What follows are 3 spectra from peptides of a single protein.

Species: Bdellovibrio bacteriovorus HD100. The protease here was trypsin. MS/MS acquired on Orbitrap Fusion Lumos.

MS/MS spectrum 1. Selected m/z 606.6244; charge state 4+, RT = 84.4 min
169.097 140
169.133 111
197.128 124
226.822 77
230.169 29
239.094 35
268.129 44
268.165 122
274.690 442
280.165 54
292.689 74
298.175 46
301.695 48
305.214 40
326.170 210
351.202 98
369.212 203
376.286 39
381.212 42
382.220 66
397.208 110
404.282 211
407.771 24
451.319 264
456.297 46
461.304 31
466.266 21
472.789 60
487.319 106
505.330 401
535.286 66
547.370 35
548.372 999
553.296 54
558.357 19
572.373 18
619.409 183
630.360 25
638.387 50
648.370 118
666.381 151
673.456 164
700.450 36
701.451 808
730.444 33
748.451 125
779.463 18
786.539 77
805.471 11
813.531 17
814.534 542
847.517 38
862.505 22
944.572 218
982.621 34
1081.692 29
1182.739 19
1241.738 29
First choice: [+304.2071]-VTPVIPAVTPSIPVEAPK[+304.2071] [99%]
Peaks accounted for: y1+ at 451.32, y2+ at 548.37, y2++ at 274.69, y3+ at 619.41, y4+ at 748.45, y5+ at 847.52, y6+ at 944.57, y6++ at 472.79, y9+ at 1241.74, y13++ at 805.47, b1+ at 404.28, b2+ at 505.33, b4+ at 701.45, b5+ at 814.53, b7+ at 982.62, b8+ at 1081.69, b9+ at 1182.74, y3-NH3++ at 301.70, y4-H2O+ at 730.44, b2-H2O+ at 487.32, a1+ at 376.29, a4+ at 673.46, a5+ at 786.54, int. PA at 169.10, int. PV-CO at 169.13, int. PV at 197.13, int. PAV at 268.17, int. TPV-H2O at 280.17, int. TPV at 298.18, int. PVE at 326.17, int. PAVT at 369.21, int. PVEA at 397.21, int. PAVTP at 466.27, int. PAVTPS at 553.30, cleaved tag at 305.21

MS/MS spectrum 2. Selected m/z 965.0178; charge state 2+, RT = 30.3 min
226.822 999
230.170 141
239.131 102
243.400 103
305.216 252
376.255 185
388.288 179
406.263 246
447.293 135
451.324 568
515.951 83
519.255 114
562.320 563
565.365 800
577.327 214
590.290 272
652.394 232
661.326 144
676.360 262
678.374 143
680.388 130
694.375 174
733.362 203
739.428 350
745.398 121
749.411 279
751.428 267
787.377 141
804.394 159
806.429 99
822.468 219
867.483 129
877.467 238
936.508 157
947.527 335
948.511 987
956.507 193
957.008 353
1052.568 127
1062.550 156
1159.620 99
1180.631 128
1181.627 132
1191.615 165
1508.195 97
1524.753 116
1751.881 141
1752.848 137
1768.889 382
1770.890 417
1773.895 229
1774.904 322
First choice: [+304.2071]-TGNTAGANAQSSNK[+304.2071] [98%]
Peaks accounted for: y1+ at 451.32, y2+ at 565.37, y3+ at 652.39, y4+ at 739.43, y5+ at 867.48, y7+ at 1052.57, y9+ at 1180.63, b1+ at 406.26, b3+ at 577.33, b4+ at 678.37, b5+ at 749.41, b6+ at 806.43, b7+ at 877.47, b9+ at 1062.55, parent-NH3++ at 956.51, cleaved tag at 305.22, parent-NH3++ isotope at 957.01, y9+ isotope at 1181.63

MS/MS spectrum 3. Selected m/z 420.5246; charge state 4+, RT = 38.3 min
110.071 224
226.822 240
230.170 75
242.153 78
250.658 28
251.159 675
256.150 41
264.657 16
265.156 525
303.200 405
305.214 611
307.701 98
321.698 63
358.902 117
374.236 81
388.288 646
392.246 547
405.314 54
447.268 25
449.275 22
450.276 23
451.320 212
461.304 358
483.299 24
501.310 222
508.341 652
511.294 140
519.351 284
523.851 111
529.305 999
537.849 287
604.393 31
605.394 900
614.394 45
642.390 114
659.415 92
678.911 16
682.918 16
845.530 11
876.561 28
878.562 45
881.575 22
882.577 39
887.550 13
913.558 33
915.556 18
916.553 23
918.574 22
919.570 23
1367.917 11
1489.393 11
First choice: [+304.2071]-SHLK[+304.2071]PGK[+304.2071] [99%]
Peaks accounted for: y1+ at 451.32, y2+ at 508.34, y3+ at 605.39, y3++ at 303.20, y4++ at 519.35, b1+ at 392.25, b2+ at 529.31, b2++ at 265.16, b3+ at 642.39, b3++ at 321.70, b4++ at 537.85, b4+++ at 358.90, b2-H2O+ at 511.29, b2-H2O++ at 256.15, a2+ at 501.31, a3+ at 614.39, imm H at 110.07, cleaved tag at 305.21

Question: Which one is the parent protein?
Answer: Hypothetical abductin-like protein (Bd0834, Q6MPL5).

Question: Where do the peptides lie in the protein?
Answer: VTPVIPAVTPSIPVEAPK (145-162), SHLKPGK (205-211), TGNTAGANAQSSNK (482-495).

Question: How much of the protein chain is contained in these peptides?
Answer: Coverage = 39/707 residues = 6%.